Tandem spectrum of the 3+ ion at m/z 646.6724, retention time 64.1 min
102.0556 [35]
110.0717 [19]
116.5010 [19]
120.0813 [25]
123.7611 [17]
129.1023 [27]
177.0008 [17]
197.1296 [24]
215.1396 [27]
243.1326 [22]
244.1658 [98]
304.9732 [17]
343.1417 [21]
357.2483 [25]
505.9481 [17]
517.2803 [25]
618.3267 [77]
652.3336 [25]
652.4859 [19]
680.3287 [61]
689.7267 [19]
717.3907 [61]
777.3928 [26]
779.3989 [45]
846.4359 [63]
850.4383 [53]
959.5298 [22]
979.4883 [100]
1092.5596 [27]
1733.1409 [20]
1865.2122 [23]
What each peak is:
244.1658,y2 +PK
357.2483,y3 +L
618.3267,y5 +SC(pam)
717.3907,y6 +V
846.4359,y7 +E
959.5298,y8 +I
680.3287,b7
779.3989,b8 +V
850.4383,b9 +A
979.4883,b10 +E
1092.5596,b11 +I
129.1023,y1-18
215.1396,internal EI-28
243.1326,internal EI
102.0556,imm(E)
110.0717,imm(H)
Rank 1: GGEISHVVAEIEVSC(pam)LPK (confidence 75%)

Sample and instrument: The digesting enzyme was trypsin.